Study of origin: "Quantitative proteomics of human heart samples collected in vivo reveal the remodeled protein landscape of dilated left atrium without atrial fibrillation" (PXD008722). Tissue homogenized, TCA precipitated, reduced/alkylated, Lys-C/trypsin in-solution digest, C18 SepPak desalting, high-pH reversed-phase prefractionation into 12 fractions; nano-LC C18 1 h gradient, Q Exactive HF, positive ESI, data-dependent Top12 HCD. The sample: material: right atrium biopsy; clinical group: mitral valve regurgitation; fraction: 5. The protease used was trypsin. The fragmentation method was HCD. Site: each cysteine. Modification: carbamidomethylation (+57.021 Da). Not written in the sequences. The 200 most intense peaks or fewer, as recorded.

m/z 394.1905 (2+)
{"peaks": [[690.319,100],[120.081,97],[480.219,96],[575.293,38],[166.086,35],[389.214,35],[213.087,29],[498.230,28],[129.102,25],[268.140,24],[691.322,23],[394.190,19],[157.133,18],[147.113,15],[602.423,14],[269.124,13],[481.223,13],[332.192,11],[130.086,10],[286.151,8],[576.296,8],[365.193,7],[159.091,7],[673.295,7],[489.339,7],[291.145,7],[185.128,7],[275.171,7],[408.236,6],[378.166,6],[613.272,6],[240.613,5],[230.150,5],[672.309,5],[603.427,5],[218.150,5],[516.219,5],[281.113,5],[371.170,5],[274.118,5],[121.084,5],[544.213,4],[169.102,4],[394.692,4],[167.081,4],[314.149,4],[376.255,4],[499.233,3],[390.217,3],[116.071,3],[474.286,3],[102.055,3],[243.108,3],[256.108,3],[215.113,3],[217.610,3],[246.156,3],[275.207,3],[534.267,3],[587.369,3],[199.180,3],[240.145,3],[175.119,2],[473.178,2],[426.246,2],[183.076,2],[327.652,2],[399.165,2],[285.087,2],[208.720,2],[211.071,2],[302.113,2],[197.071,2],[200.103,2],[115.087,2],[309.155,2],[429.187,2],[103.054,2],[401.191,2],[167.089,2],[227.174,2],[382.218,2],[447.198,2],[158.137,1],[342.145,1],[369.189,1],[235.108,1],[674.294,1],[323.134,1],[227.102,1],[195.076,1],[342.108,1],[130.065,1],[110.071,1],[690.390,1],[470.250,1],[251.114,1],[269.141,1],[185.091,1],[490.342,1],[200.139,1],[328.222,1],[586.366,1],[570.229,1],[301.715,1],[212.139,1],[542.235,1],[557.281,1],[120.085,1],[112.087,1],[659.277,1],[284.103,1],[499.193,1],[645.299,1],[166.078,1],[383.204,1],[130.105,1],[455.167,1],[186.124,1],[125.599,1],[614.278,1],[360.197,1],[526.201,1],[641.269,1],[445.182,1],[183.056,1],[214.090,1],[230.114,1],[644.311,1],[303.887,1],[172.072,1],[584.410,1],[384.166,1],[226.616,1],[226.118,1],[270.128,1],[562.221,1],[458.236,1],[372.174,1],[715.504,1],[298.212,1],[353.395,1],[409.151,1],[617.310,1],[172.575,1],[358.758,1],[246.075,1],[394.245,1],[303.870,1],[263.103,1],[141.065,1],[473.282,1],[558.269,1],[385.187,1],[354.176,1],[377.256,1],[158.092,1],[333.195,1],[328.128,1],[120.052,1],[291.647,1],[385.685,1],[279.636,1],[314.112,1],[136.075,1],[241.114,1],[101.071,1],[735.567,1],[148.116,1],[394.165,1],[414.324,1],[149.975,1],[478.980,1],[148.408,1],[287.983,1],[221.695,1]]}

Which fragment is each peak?
147.11 is y1 | 218.15 is y2 | 275.17 is y3 | 332.19 is y4 | 389.21 is y5 | 575.29 is y6 | 690.32 is y7 | 213.09 is b2 | 399.17 is b3 | 570.23 is b6 | 641.27 is b7 | 129.10 is y1-H2O | 130.09 is y1-NH3 | 200.14 is y2-H2O | 558.27 is y6-NH3 | 279.64 is y6-NH3++ | 673.30 is y7-NH3 | 195.08 is b2-H2O | 185.09 is a2 | 371.17 is a3 | 542.24 is a6 | 613.27 is a7 | 385.19 is precursor-H2O++ | 394.19 is precursor++ | 172.07 is int. GGG | 243.11 is int. GGGA | 159.09 is imm(W) | 130.11 is y1-H2O M+1 | 148.12 is y1 M+1 | 214.09 is b2 M+1 | 333.20 is y4 M+1 | 372.17 is a3 M+1 | 385.69 is precursor-H2O++ M+1 | 390.22 is y5 M+1 | 394.69 is precursor++ M+1 | 576.30 is y6 M+1 | 614.28 is a7 M+1 | 674.29 is y7-NH3 M+1 | 691.32 is y7 M+1

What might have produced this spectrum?
* PN[Deamidated]WGGGAK (0.99)

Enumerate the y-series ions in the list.
y1, y2, y3, y4, y5, y6 and y7.

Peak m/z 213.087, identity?
Peak m/z 213.087 -> b2: the first 2 residues (PN), charge 1+.